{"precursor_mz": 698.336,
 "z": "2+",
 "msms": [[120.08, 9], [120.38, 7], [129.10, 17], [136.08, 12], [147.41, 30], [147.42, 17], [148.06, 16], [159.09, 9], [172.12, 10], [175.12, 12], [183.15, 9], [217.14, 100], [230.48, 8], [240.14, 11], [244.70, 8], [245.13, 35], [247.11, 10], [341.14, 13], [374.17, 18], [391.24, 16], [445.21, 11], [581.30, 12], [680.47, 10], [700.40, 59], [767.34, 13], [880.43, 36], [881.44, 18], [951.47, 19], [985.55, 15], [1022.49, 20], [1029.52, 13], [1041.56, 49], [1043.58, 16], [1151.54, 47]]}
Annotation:
a2: 217.14
y10: 1151.54
y7: 880.43
b2: 245.13
y9: 1022.49
y8: 951.47
b3: 374.17
y1-18: 129.10
y3: 391.24
y6: 767.34
b4: 445.21
Imm-F: 120.08
Proposed sequence: MIEAAIESC(+57.02)PFK (confidence 99%)
Modified residues: carbamidomethylation on C9
Intensity explained: 48%
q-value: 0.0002
Protein match: Mitochondrial import inner membrane translocase subunit TIM22 (LOC113502849, A0A7E5WJS8)
Precursor neutral mass: 1394.657 Da

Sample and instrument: The study's record names Spodoptera frugiperda and Trichoplusia ni. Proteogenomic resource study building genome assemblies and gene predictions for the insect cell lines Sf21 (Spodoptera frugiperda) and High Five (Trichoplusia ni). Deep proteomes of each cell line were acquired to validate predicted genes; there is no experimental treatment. Conditions of this sample: strain: High Five; material: cells; extract: tryptic peptides, high pH reversed-phase prefractionated; method: MaxQuant Andromeda peak list, HCD FTMS. Protease: trypsin. Peaks come from MaxQuant's processed lists, in which most multiply charged fragments are given as 1+.